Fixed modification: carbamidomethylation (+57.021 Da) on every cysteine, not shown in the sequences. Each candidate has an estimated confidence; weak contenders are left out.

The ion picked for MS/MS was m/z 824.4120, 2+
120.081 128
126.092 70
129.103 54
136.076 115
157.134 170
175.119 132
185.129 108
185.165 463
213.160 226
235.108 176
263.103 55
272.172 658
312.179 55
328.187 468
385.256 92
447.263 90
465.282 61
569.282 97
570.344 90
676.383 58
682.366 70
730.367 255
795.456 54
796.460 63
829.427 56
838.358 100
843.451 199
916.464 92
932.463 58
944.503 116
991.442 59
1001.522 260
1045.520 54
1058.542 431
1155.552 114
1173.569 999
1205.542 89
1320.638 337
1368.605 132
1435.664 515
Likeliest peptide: LVDFN[Deamidated]GGTLCNAIPR (prob. 99%)
Mods: deamidation on N5
Chemical formula: C71H114N20O23S
Theoretical neutral mass: 1646.8086 Da
Bonds covered: 11 of 14
Protein match: Cytosol non-specific dipeptidase (pepD, A0A7H8U8J0)
Precursor neutral mass: 1646.809 Da
Order taken from the database: L1-V2, C10-A12
Peak assignments: Imm-F (120.081), internal AI-CO (157.134), y1 (175.119), internal AI (185.129), a2 (185.165), b2 (213.160), internal DF-CO (235.108), internal DF (263.103), y2 (272.172), b3 (328.187), y3 (385.256), y6 (730.367), y7 (843.451), y8 (944.503), y9 (1001.522), y10 (1058.542), y11-H2O (1155.552), y11 (1173.569), y12 (1320.638), y13 (1435.664)

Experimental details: The sample was obtained from Enterobacter cloacae. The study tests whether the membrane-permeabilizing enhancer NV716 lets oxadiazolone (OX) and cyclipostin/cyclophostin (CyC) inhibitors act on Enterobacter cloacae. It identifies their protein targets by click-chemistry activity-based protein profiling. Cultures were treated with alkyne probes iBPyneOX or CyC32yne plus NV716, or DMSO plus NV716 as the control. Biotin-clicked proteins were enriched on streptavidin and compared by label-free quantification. Experimental condition: strain: ATCC 23355; material: cell lysate; extract: streptavidin enrichment of click-labelled proteins. Proteolytic enzyme: trypsin. Acquired on Q Exactive Plus. These are deconvoluted peaks, so an ion of higher charge, the precursor included, can appear at its 1+ m/z.